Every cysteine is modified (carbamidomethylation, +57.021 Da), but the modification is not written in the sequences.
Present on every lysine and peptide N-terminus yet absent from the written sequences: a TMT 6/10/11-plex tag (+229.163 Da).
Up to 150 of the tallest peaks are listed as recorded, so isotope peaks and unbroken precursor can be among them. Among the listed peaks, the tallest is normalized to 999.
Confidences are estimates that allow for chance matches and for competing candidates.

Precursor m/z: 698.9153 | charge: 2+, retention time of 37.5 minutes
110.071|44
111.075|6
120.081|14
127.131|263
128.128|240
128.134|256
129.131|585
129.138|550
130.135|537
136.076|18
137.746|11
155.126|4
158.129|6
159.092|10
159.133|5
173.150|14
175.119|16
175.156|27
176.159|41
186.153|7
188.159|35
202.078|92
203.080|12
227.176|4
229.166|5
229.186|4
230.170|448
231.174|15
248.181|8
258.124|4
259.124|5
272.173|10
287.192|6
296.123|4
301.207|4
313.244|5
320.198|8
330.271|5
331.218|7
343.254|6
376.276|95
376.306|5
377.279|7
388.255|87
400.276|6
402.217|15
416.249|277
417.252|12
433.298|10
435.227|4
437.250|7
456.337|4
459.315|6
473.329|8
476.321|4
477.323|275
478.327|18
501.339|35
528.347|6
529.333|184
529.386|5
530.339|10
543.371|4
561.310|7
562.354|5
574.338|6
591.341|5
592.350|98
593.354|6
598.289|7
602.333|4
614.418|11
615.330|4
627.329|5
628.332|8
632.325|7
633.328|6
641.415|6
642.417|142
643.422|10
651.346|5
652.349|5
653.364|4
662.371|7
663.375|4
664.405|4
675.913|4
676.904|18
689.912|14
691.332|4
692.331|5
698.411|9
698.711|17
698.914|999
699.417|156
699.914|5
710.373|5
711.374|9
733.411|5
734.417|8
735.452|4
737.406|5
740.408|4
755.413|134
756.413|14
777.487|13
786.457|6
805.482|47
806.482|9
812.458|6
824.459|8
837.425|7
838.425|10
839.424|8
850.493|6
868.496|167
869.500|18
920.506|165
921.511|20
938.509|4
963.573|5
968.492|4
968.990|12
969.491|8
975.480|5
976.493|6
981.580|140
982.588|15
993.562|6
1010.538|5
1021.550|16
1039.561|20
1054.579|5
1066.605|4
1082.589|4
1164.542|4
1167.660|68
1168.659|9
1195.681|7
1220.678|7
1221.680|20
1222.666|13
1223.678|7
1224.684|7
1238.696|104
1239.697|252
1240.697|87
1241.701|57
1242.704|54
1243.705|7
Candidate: WILYDTK
Estimated confidence: 99%
Molecular formula: C62[13C]8H107N11[15N]2O16
Mass error: -0.5 ppm
Matched intensity: 80%
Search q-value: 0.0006
Observed mass: 1395.816 Da
Residues the ladder does not order: none
Marked peaks:
  698.914 prec++
  129.131 reporter
  129.138 reporter
  130.135 reporter
  230.170 intact tag
  416.249 b1
  477.323 y2
  127.131 reporter
  128.134 reporter
  128.128 reporter
  529.333 b2
  868.496 y5
  920.506 b5
  699.417 prec++ 13C
  642.417 b3
  981.580 y6
  755.413 y4
  592.350 y3
  376.276 y1
  388.255 a1
  805.482 b4
  501.339 a2
  921.511 b5 13C
  869.500 y5 13C
  478.327 y2 13C
  136.076 Imm-Y
  1021.550 b6
  231.174 intact tag 13C
  982.588 y6 13C
  756.413 y4 13C
  689.912 prec-H2O++
  777.487 a4
  417.252 b1 13C
  614.418 a3
  159.092 Imm-W
  530.339 b2 13C
  643.422 b3 13C
  806.482 b4 13C
  377.279 y1 13C
  459.315 y2-H2O
  850.493 y5-H2O
  993.562 a6
  593.354 y3 13C
  574.338 y3-H2O
  737.406 y4-H2O
  699.914 prec++ 13C2
  963.573 y6-H2O
  227.176 int IL
Looks chimeric with: M(ox)ANELALEHWVDVYR (3+), giving y1 175.119, y3 437.250, y5 651.346, b4 691.332, y6 837.425

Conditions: Sample origin: Chryseobacterium sp. P567. Digest: trypsin. Instrument and fragmentation method: Orbitrap Exploris 480, HCD.